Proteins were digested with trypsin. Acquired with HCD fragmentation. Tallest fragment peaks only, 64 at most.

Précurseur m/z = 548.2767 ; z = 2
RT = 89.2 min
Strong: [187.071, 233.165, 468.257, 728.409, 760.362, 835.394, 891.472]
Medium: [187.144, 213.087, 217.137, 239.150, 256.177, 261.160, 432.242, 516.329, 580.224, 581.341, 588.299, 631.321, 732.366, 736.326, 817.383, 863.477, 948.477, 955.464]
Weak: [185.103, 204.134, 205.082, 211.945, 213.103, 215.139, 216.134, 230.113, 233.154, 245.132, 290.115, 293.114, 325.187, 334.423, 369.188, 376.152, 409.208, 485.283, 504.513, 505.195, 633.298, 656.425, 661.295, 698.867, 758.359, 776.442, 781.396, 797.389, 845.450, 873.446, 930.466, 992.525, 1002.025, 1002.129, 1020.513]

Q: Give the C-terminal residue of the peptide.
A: Residue: glycine (G).

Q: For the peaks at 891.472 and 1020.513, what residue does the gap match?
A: The distance between the peaks is 129.041, which fits the residue mass of glutamate (E), 129.043.

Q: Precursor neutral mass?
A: Neutral mass: 1094.539 Da; formula: (m/z − 1.00728) × 2.

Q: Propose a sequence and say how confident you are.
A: FIVRPDYEG
Est. probability: 0.99
Competing matches: -

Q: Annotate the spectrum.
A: 205.082: y2; 580.224: y5; 736.326: y6; 835.394: y7; 948.477: y8; 261.160: b2; 516.329: b4; 728.409: b6; 891.472: b7; 1020.513: b8; 187.071: y2-H2O; 817.383: y7-H2O; 930.466: y8-H2O; 233.165: a2; 863.477: a7; 992.525: a8; 213.087: int PD; 256.177: int VR; 293.114: int YE; 369.188: int RPD; 376.152: int PDY; 468.257: int VRPD; 505.195: int PDYE

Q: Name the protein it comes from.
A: Large ribosomal subunit protein uL16 (rplP, Q8KAH9), residues 131 to 139.

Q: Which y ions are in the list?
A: y2, y5, y6, y7 and y8.

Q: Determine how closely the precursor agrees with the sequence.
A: A theoretical m/z of 548.2771 puts the error at -0.7 ppm.